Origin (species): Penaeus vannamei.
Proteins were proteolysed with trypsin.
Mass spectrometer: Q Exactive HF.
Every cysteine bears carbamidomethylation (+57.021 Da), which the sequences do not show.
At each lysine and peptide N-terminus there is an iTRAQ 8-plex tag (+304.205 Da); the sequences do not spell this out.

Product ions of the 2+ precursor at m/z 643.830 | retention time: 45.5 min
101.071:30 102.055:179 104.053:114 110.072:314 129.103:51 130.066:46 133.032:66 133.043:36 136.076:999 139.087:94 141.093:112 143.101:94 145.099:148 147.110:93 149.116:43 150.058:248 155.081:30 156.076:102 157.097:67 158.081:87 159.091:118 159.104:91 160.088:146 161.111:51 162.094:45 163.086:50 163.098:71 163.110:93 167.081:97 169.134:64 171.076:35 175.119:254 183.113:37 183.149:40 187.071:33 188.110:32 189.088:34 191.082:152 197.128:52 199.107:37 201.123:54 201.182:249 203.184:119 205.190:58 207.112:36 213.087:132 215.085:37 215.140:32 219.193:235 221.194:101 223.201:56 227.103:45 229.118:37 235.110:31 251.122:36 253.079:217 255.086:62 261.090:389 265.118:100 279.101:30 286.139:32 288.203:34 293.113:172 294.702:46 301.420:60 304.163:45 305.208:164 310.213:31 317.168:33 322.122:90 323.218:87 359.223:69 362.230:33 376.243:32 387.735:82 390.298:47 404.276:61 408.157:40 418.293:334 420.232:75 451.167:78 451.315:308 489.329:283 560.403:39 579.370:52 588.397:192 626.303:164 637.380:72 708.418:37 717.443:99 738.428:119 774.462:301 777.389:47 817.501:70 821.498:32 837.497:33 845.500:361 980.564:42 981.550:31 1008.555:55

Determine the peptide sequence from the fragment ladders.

The neutral mass is 1285.645 Da for the 2+ precursor at m/z 643.830.

b fragments, read from the N-terminus, starting with one proton (1.007):
b1 418.293: +417.286 = L/I with the terminal +304.21
b2 489.329: +71.036 = A
b3 588.397: +99.068 = V
b4 717.443: +129.046 = E
b5 774.462: +57.019 = G
b6 845.500: +71.038 = A
b7 1008.555: +163.055 = Y
Taking water and the last b ion from MH+ leaves 260.09 = perhaps E + M (order unknown)

So far the sequence reads LAVEGAY<gap 260.09>, with masses in place of the unread parts. L is written for L/I.

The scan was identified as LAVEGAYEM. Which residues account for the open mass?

EM accounts for the 260.09 gap (calc. 260.083).
Total: 1285.653 Da calculated, 1285.645 Da from the precursor.

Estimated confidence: confident, 99%
Fragment annotation: imm. Y 136.08; y2-H2O 261.09; b6 845.50; b1 418.29; b5 774.46; b2 489.33; y1 150.06; b3 588.40; imm. E 102.06; imm. M 104.05; b4 717.44; a6 817.50; b7 1008.56; a1 390.30; a7 980.56; a3 560.40; int(VEG) 286.14; y2 279.10